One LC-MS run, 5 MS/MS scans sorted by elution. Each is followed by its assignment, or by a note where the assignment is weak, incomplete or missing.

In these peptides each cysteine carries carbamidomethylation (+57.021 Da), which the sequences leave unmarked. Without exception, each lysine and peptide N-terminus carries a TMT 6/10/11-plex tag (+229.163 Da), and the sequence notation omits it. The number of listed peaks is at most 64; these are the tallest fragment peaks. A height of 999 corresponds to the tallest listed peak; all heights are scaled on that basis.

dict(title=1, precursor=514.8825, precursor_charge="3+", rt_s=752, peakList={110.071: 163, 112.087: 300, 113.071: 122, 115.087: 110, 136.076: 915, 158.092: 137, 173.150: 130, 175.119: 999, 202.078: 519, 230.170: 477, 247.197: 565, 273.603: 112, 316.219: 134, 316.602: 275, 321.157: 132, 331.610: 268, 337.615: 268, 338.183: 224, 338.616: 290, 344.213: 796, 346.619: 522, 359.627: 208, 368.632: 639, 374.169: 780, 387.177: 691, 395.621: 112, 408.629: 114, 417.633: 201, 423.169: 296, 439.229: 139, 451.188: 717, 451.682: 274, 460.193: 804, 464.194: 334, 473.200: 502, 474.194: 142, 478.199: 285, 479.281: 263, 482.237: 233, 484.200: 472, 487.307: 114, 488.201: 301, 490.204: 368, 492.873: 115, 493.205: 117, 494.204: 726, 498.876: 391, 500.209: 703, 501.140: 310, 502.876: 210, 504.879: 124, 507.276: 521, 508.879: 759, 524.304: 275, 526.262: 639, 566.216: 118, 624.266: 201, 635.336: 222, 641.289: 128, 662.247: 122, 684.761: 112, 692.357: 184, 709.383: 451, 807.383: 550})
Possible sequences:
1. NYQGDGDSTYR with a calcium ion in place of two protons (+37.947 Da); the site is not settled (0.90)
Annotated peaks: imm R-NH3 112.087, imm Y 136.076, y1-NH3 158.092, y1 175.119, cleaved tag 230.170, a1 316.219, y2-NH3 321.157, y5-NH3(2+) 331.610, y2 338.183, b1 344.213, y6-H2O(2+) 359.627, y6(2+) 368.632, y7-NH3(2+) 417.633, y3 439.229, a2 479.281, b2 507.276, precursor-H2O(3+) 508.879, y4 526.262, b3 635.336, b4 692.357, b5 807.383

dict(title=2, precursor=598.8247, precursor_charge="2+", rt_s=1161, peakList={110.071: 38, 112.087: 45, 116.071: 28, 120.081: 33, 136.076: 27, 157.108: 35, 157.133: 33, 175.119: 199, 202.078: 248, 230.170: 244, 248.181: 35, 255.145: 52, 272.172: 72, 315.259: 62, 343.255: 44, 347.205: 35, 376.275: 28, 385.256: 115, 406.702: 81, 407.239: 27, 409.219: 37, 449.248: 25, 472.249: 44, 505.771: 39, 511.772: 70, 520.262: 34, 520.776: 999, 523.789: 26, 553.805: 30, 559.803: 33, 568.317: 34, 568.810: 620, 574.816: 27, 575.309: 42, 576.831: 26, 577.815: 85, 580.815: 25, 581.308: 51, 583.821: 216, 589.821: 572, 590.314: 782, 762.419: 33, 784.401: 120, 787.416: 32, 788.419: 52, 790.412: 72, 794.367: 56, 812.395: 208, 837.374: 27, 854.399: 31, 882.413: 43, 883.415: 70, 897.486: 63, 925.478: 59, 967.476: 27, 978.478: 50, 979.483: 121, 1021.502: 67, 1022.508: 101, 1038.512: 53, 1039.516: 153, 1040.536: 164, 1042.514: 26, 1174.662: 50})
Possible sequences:
1. ISGSSELPR, carrying a sodium ion in place of a proton (+21.982 Da) at an undetermined site (0.40)
2. something else (0.60)
Annotated peaks: imm R-NH3 112.087, y1-H2O 157.108, y1 175.119, cleaved tag 230.170, y2-NH3 255.145, y2 272.172, a1 315.259, b1 343.255, y3 385.256, precursor-H2O(2+) 589.821, precursor-NH3(2+) 590.314, a6 784.401, b6 812.395, y8-NH3 837.374, y8 854.399, a7 897.486, b7 925.478

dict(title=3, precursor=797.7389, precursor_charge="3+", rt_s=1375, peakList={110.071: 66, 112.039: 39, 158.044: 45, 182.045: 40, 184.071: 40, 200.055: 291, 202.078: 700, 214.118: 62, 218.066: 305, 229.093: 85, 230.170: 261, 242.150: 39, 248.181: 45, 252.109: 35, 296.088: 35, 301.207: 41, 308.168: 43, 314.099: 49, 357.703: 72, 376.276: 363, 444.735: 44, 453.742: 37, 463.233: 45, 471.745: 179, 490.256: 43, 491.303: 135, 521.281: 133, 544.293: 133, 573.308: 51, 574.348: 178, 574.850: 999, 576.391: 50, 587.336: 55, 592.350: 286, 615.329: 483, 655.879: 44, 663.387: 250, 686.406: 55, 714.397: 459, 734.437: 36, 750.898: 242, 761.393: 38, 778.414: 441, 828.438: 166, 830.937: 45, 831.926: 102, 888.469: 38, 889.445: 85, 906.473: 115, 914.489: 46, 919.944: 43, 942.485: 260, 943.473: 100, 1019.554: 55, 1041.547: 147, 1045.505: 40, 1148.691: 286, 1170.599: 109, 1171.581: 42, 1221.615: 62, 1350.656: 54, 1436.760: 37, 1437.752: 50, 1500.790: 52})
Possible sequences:
1. AENAVNNVEN(deam)SLQN(deam)ATDK (0.95)
Monoisotopic mass: 2390.1967 Da
Explained intensity: 49%
Annotated peaks: internal VN 214.118, internal NN 229.093, cleaved tag 230.170, internal LQ 242.150, b1 301.207, y1 376.276, y6-H2O(2+) 444.735, y6(2+) 453.742, y2 491.303, b3 544.293, a4 587.336, y3 592.350, b4 615.329, y4 663.387, a5 686.406, b5 714.397, y5-NH3 761.393, y5 778.414, b6 828.438, y6-H2O 888.469, y6-NH3 889.445, y6 906.473, a7 914.489, b7 942.485, y7 1019.554, b8 1041.547, b9 1170.599, y9 1221.615, y10 1350.656

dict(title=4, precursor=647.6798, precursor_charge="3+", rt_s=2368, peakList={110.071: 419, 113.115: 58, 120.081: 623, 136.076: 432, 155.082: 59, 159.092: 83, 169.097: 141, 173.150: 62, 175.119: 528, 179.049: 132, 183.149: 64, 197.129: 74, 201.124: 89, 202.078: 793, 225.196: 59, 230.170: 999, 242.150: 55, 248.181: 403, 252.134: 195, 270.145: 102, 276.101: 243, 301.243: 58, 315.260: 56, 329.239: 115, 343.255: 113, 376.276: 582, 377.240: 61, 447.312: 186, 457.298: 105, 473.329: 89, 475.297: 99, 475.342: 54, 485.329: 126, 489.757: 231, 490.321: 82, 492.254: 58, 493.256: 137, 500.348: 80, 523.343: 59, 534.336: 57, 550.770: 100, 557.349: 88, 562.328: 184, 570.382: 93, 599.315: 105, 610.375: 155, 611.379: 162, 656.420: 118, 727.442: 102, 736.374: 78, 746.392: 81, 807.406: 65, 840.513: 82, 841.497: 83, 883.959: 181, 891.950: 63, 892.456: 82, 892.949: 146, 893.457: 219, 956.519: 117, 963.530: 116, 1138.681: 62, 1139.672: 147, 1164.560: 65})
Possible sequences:
1. VQLVGDDLFVTNVDR with a sodium ion in place of a proton (+21.982 Da) (unlocalised) (0.90)
Annotated peaks: imm F 120.081, y1 175.119, cleaved tag 230.170, y4(2+) 252.134, a1 301.243, b1 329.239, b2 457.298, y9(2+) 550.770, b3 570.382, b6 841.497, y8 963.530

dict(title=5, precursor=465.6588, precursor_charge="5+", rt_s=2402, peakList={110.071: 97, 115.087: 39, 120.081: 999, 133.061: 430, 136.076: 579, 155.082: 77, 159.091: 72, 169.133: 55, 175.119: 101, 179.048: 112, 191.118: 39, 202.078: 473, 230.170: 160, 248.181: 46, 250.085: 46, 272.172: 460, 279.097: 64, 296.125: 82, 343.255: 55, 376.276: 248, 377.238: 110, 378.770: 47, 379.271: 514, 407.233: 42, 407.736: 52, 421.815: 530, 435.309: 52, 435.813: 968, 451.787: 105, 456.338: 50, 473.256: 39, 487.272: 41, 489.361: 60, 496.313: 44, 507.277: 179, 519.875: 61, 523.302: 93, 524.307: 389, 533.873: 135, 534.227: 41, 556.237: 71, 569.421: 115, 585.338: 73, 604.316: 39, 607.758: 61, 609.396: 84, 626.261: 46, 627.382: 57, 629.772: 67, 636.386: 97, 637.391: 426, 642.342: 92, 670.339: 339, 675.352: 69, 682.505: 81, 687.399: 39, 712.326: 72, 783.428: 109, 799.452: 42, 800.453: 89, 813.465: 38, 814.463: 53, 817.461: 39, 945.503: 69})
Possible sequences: unknown

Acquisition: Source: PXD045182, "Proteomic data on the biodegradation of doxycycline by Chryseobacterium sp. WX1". Biological source: Chryseobacterium sp. P567. Protease: trypsin. The mass spectrometer used was Orbitrap Exploris 480, with HCD as the fragmentation method.